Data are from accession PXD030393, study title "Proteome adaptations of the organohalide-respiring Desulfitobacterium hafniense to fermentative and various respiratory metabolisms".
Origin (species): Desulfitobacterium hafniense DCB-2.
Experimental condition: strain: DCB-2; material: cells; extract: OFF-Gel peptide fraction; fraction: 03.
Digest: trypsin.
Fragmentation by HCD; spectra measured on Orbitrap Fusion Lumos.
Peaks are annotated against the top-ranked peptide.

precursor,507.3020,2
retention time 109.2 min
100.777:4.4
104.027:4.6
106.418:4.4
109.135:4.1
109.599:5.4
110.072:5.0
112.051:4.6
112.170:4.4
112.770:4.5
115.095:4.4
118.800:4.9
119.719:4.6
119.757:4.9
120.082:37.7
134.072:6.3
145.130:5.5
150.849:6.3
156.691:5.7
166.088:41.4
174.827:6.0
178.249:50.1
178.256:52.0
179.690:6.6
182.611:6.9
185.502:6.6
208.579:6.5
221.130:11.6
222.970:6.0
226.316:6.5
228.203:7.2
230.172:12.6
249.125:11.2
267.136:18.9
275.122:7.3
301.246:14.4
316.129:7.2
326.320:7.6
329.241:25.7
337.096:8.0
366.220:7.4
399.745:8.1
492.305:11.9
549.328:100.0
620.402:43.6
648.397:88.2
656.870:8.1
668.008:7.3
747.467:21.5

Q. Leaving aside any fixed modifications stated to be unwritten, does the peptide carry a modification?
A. Yes, namely a TMT 6/10/11-plex tag on the N-terminus.

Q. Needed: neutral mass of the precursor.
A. By the relation M = (m/z − 1.00728) × 2, M is 1012.589 Da.

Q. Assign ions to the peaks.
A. [(166.088, "y1"), (267.136, "y2"), (329.241, "b1"), (492.305, "b2"), (549.328, "b3"), (648.397, "b4"), (747.467, "b5"), (249.125, "y2-H2O"), (301.246, "a1"), (620.402, "a4"), (120.082, "imm F"), (230.172, "cleaved tag")]

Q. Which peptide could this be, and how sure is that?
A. {"[TMT6plex]-VYGVVTF": "99%"}

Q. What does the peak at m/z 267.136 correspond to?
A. m/z 267.136: y2, the last 2 residues (TF), charge 1+.